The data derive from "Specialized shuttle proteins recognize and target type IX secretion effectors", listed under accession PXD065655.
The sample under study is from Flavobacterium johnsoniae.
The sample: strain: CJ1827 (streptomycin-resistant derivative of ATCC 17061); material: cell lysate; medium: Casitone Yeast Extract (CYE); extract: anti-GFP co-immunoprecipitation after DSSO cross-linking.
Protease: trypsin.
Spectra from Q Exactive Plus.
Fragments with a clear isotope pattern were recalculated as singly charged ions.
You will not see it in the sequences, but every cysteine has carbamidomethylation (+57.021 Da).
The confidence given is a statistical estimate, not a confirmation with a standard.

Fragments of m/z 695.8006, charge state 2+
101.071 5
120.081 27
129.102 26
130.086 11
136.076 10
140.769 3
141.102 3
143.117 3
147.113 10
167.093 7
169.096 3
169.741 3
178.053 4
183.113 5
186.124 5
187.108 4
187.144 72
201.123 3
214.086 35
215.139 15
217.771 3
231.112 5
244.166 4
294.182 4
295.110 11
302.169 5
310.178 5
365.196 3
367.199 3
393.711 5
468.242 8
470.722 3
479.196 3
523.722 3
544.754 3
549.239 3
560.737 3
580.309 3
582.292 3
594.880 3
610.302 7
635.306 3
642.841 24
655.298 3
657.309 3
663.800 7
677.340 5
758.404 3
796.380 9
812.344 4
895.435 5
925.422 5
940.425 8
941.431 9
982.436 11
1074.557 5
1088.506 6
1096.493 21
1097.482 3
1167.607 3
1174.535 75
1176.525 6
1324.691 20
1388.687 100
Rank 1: FM[Oxidation]NGETDNTAFK
Posterior probability: 0.99
Alternatives: n/a
PTMs: oxidation on M2 | Mass error: -0.3 ppm | Matched intensity: 22% | Bonds covered: 7 of 11 | Residues the ladder does not order: F1-M2, T6-D7, N8-A10
Assigned peaks:
ion	m/z
immonium F	120.08
y1-H2O+	129.10
y1-NH3+	130.09
y1+	147.11
b2-CH4SO+	231.11
y2+	294.18
b2+	295.11
y5+	580.31
p-CH4SO++	663.80
y7+	796.38
y8+	925.42
y9+	982.44
y10+	1096.49